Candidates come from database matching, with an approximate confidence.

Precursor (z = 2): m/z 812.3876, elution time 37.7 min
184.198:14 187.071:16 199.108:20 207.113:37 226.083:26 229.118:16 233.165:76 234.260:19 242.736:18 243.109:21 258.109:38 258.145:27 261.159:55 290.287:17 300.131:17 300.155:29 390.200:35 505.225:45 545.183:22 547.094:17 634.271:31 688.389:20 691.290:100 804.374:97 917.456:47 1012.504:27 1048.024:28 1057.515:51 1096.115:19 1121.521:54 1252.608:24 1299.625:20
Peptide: LFNQGM(+15.99)ILGEDNEK, firm
PTMs: oxidation on M6; Precursor mass error: -0.2 ppm; Explained intensity: 67%; Cleavages seen: 8 of 13; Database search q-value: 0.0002; From protein: Leucine--tRNA ligase (leuS, Q8KBY2); Protein positions: 563-576; Taxon: Chlorobaculum tepidum; Neutral mass: 1622.761 Da; Stretches of unproven order: L1-F2, N3-Q4, G5-M6, N12-K14
Ions assigned:
* 691.29 = y6
* 804.37 = y7
* 233.17 = a2
* 261.16 = b2
* 1121.52 = y10
* 1057.52 = y10-CH4SO
* 917.46 = y8
* 505.23 = y4
* 390.20 = y3
* 634.27 = y5
* 300.16 = internal-LGE
* 258.15 = y2-H2O
* 243.11 = internal-NQ
* 1299.63 = y12-CH4SO
* 300.13 = internal-NQG
* 187.07 = internal-GE

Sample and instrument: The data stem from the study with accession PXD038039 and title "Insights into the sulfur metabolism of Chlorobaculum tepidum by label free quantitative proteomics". The analysed material came from Chlorobaculum tepidum TLS. Recorded for this sample: material: extracellular sulfur globules; time: 40 hours post incubation. Protease for the digest: trypsin. Fragmentation was carried out by HCD.